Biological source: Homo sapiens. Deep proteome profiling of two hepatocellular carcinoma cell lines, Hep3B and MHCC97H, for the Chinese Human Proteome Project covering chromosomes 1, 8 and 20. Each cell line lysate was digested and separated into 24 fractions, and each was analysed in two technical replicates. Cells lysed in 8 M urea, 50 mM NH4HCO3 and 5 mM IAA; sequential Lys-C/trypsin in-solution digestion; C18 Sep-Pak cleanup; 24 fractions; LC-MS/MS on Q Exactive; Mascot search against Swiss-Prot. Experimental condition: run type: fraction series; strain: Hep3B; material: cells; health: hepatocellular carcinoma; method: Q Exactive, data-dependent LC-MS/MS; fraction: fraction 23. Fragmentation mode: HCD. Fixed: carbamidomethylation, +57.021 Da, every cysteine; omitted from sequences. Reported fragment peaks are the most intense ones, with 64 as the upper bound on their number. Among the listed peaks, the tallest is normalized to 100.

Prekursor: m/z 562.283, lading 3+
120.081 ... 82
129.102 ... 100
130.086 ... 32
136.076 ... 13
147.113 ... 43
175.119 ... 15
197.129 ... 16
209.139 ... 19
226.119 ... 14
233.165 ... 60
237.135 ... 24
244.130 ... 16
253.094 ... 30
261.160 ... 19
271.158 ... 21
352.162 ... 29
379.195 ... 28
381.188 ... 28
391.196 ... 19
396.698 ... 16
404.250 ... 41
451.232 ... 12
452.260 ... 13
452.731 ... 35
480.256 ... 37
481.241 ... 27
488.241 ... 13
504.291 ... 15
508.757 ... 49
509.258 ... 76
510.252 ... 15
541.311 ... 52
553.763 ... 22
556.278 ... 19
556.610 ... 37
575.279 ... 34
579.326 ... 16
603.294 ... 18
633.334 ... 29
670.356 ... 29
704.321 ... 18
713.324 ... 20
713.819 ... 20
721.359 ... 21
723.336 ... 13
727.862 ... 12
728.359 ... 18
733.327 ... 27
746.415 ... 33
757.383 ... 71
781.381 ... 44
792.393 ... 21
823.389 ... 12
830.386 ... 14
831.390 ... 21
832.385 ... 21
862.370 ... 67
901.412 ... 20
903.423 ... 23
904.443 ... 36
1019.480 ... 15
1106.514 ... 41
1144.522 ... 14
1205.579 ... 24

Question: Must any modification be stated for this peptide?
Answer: The answer is no.

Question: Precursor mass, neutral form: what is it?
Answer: Subtract 1.00728 from the m/z and multiply the result by 3: 1683.827 Da.

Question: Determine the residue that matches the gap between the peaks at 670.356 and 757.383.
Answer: The gap amounts to 87.027; the matching residue is serine (S) at residue mass 87.032.

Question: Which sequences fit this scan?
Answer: KDHVVSDFSEHGSLK
Confidence in the match: very strong, 99%

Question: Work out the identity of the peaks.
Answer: 120.081 immonium F, 129.102 y1-H2O, 130.086 y1-NH3, 147.113 y1, 209.139 internal-HV-CO, 226.119 b2-H2O, 237.135 internal-HV, 244.130 b2, 253.094 internal-DH, 271.158 y5²⁺, 352.162 internal-DHV, 379.195 y7²⁺, 381.188 b3, 391.196 b7²⁺, 404.250 y4, 451.232 internal-DHVV, 452.260 a4, 452.731 y8²⁺, 480.256 b4, 481.241 y13³⁺, 541.311 y5, 553.763 y10²⁺, 556.278 precursor-H2O³⁺, 556.610 precursor-NH3³⁺, 579.326 b5, 603.294 y11²⁺, 670.356 y6, 704.321 b13-H2O²⁺, 713.324 b13²⁺, 713.819 b13²⁺ isotope, 721.359 y13²⁺, 757.383 y7, 781.381 b7, 1019.480 y9, 1106.514 y10, 1144.522 b10, 1205.579 y11